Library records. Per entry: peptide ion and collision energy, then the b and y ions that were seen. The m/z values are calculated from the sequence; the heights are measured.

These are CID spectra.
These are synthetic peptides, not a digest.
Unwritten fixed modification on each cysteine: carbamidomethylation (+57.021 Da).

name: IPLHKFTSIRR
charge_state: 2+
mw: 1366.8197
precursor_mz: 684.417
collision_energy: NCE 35
mz: [211.144, 295.195, 324.228, 331.220, 390.230, 444.304, 454.277, 461.287, 519.311, 522.807, 531.336, 579.349, 589.382, 597.361, 627.875, 632.384, 736.450, 779.452, 837.498, 907.547, 924.530, 1037.614, 1044.606, 1157.690, 1193.715, 1254.743]
ab: [84, 19, 30, 19, 13, 102, 85, 190, 38, 747, 66, 234, 228, 273, 1000, 208, 52, 329, 41, 213, 67, 153, 90, 56, 845, 3]
label: ["b2", "b5^2", "b3", "y2", "y6^2", "y3", "y7^2", "b4", "b9^2", "y8^2", "y4", "y9^2", "b5", "b10^2", "y10^2", "y5", "b6", "y6", "b7", "y7", "b8", "b9", "y8", "y9", "b10", "y10"]

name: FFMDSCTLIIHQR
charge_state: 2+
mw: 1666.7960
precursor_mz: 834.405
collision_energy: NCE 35
mz: [295.144, 303.178, 390.248, 426.185, 440.236, 520.787, 541.212, 553.320, 564.303, 621.817, 628.244, 666.405, 683.320, 687.337, 747.349, 760.871, 779.489, 880.536, 889.322, 1002.406, 1040.567, 1115.490, 1127.599, 1228.574, 1242.626, 1365.633, 1373.666, 1493.692, 1520.735]
ab: [66, 92, 7, 12, 495, 38, 104, 783, 182, 170, 352, 434, 1000, 344, 102, 366, 360, 167, 46, 126, 224, 213, 348, 83, 161, 214, 126, 966, 37]
label: ["b2", "y2", "y6^2", "b3", "y3", "y8^2", "b4", "y4", "y9^2", "y10^2", "b5", "y5", "b11^2", "y11^2", "b12^2", "y12^2", "y6", "y7", "b7", "b8", "y8", "b9", "y9", "b10", "y10", "b11", "y11", "b12", "y12"]

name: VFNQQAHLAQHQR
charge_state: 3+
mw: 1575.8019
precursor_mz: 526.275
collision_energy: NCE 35
mz: [175.119, 247.144, 284.651, 303.178, 320.170, 361.187, 376.712, 413.204, 440.236, 445.241, 469.746, 480.760, 489.246, 505.264, 544.789, 568.295, 569.294, 608.818, 617.304, 637.823, 639.332, 665.840, 688.341, 701.852, 739.374, 752.416, 825.400, 889.475, 938.484, 960.512, 1009.521, 1088.571, 1137.580, 1216.629, 1274.639]
ab: [3, 85, 2, 14, 8, 13, 17, 4, 24, 48, 6, 86, 14, 21, 70, 28, 12, 65, 12, 12, 31, 1000, 5, 12, 385, 15, 6, 7, 2, 4, 2, 1, 1, 1, 1]
label: ["y1", "b2", "y4^2", "y2", "y5^2", "b3", "y6^2", "b7^2", "y3", "y7^2", "b8^2", "y8^2", "b4", "b9^2", "y9^2", "y4", "b10^2", "y10^2", "b5", "b11^2", "y5", "y11^2", "b6", "b12^2", "y12^2", "y6", "b7", "y7", "b8", "y8", "b9", "y9", "b10", "y10", "b11"]

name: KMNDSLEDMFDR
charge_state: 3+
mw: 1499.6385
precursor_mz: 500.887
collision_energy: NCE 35
mz: [175.119, 219.111, 245.110, 260.143, 284.631, 290.146, 342.145, 345.168, 374.186, 406.666, 409.689, 437.214, 463.208, 467.203, 489.213, 532.723, 564.237, 568.255, 576.245, 606.257, 621.259, 663.771, 683.282, 686.779, 689.329, 812.324, 818.371, 925.408, 933.398, 1012.440, 1064.439, 1241.510]
ab: [94, 88, 33, 76, 130, 184, 288, 128, 49, 133, 324, 1000, 84, 391, 681, 559, 18, 205, 170, 148, 75, 46, 440, 44, 291, 157, 190, 2, 204, 1, 9, 4]
label: ["y1", "y3^2", "b4^2", "b2", "y4^2", "y2", "y5^2", "b6^2", "b3", "y6^2", "b7^2", "y3", "y7^2", "b8^2", "b4", "b9^2", "y9^2", "y4", "b5", "b10^2", "y10^2", "b11^2", "y5", "y11^2", "b6", "y6", "b7", "y7", "b8", "y8", "b9", "y10"]